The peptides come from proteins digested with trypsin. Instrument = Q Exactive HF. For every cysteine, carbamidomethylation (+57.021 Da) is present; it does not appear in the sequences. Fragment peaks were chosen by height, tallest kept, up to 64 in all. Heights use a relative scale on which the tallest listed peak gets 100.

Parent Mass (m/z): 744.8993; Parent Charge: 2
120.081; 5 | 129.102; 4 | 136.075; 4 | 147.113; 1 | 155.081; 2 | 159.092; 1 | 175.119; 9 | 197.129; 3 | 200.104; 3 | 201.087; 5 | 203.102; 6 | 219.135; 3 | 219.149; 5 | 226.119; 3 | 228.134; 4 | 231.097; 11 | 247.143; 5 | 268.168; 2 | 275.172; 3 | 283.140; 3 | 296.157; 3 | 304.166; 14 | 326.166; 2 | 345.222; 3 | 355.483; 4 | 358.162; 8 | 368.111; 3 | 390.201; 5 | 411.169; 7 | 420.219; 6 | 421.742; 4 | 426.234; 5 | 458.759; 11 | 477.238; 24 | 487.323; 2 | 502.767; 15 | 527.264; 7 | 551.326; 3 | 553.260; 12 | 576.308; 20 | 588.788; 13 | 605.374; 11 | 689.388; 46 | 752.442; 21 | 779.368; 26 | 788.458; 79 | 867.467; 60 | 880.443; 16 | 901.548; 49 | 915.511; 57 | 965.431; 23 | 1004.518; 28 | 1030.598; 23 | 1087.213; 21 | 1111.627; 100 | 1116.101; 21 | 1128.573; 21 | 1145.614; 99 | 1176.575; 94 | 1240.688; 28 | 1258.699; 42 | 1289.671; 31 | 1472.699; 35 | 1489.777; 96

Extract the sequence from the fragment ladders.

The precursor at m/z 744.8993, charge 2+, has a neutral mass of 1487.784 Da.

y ladder from the C-terminus, baseline water + proton = 19.018:
y1 175.119: +156.101 = R
y? 420.219: +245.100 = possibly M + N (order not shown)
y? 477.238: +57.019 = G
y? 576.308: +99.070 = V
y? 689.388: +113.080 = L/I
y? 788.458: +99.070 = V
y? 901.548: +113.090 = L/I
y? 1030.598: +129.050 = E
y? 1145.614: +115.016 = D
y? 1258.699: +113.085 = L/I
What is left from the last y ion to MH+: 230.09 = possibly E + T, or M + V (order not shown)

These singly charged ions give only part of the sequence: (230.09 Da)LDELVLVG(245.100 Da)R. L is written for L/I.

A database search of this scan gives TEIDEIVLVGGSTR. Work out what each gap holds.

The gap of 230.09 is TE, calculated 230.090.
The gap of 245.100 is GST, calculated 245.101.
Peptide mass: 1487.783 Da (calculated).

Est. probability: 0.99
Fragment annotation:
y11 1145.614
y8 788.458
y9 901.548
y7 689.388
y12 1258.699
y12-18 1240.688
y5 477.238
y10 1030.598
y11-17 1128.573
y6 576.308
b2 231.097
y1 175.119
internal-EID 358.162
a2 203.102
y4 420.219
b3-18 326.166
Likely co-fragmented peptide: EAIGDHDFFLVAR (2+), giving b2 201.087, y3 345.222, y5 605.374, y6 752.442, y7 867.467, y10 1176.575